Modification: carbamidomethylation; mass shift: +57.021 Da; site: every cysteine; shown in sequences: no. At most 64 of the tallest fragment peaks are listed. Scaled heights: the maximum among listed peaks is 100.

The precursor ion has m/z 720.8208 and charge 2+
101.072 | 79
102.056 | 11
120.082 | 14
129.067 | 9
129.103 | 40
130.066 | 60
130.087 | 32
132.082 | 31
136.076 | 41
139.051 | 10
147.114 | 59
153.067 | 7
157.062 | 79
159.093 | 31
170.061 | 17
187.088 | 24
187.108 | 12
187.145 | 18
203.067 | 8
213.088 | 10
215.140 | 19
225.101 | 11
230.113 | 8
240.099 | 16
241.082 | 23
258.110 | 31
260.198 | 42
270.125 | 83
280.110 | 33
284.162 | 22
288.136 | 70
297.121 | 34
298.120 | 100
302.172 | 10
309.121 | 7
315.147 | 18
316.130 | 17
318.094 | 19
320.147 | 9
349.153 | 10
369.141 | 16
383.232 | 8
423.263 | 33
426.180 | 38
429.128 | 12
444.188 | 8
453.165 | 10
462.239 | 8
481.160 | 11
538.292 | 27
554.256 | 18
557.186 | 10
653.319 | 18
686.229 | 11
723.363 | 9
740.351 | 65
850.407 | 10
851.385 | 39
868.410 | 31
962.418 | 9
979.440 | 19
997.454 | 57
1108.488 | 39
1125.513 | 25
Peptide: EWQEQSDDYLK
Estimated confidence: confident, 99%
Molecular formula: C63H89N15O24
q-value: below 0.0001
From protein: Cytochrome c oxidase subunit Va (COX5, Q5APK5)
Residues: 141-151
Protein's organism: Candida albicans
Measured neutral mass: 1439.627 Da
Assigned peaks:
* 298.120 = b2-H2O
* 101.072 = imm. Q
* 288.136 = a2
* 740.351 = y6
* 147.114 = y1
* 997.454 = y8
* 260.198 = y2
* 136.076 = imm. Y
* 129.103 = y1-H2O
* 1108.488 = y9-NH3
* 851.385 = y7-NH3
* 426.180 = b3-H2O
* 423.263 = y3
* 130.087 = y1-NH3
* 258.110 = QE internal
* 159.093 = imm. W
* 868.410 = y7
* 538.292 = y4
* 1125.513 = y9
* 979.440 = y8-H2O
* 318.094 = SDD internal
* 653.319 = y5
* 554.256 = y9-H2O++
* 315.147 = WQ internal
* 316.130 = b2
* 240.099 = QE-H2O internal
* 102.056 = a1
* 481.160 = SDDY internal
* 850.407 = y7-H2O
* 444.188 = b3
* 203.067 = SD internal
* 230.113 = QE-CO internal

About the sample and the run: Sample: Candida albicans. Sample conditions: material: isolated mitochondria; extract: FASP trypsin digest. Proteins were cut into peptides with trypsin. Setup: LTQ Orbitrap Elite, HCD.